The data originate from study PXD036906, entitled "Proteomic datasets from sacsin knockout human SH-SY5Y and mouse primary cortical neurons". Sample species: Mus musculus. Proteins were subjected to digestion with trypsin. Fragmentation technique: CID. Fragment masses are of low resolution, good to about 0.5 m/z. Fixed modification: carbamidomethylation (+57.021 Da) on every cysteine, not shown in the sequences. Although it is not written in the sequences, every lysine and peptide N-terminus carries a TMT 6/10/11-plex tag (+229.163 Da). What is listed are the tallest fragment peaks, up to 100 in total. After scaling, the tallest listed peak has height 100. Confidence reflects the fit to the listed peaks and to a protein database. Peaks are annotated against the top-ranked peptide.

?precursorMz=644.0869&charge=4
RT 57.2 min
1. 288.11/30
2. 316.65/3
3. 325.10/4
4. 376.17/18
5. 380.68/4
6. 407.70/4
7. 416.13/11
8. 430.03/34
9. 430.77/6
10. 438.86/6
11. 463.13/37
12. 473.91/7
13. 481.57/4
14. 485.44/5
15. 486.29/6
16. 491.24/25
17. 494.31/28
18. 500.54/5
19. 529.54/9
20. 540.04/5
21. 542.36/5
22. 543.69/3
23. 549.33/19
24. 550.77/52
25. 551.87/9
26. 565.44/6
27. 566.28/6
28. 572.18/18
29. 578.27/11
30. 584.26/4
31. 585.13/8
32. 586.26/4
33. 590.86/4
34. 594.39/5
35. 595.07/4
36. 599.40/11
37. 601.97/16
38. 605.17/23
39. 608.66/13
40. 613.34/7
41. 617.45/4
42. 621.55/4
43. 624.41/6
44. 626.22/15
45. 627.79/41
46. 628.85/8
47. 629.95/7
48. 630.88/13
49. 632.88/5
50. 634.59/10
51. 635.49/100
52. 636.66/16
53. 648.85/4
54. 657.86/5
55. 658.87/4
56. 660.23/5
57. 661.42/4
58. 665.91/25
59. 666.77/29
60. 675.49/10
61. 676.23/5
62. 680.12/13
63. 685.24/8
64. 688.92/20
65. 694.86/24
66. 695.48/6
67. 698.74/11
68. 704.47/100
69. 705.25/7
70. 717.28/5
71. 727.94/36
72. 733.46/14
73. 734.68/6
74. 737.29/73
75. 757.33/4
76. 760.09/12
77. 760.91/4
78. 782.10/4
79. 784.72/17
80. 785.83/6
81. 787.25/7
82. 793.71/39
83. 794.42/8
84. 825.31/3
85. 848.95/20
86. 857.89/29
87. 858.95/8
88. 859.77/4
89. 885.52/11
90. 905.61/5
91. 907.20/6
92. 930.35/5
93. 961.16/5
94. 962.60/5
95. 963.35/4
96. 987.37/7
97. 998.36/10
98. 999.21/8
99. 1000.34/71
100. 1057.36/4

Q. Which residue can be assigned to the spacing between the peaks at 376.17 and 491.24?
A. Gap: 115.07 | Match: aspartate (D) | Residue mass: 115.03

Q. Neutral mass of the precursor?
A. 2572.318 Da, from (m/z − 1.00728) × 4.

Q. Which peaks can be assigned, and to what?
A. 376.17 y1; 491.24 y2; 578.27 y3; 1000.34 y7; 680.12 y10(2+); 737.29 y11(2+); 793.71 y12(2+); 857.89 y13(2+); 549.33 b3; 987.37 b7; 550.77 b8(2+); 998.36 b16(2+)

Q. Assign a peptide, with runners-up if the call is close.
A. TAFPNVQINTEEHVDASDK
How sure: very high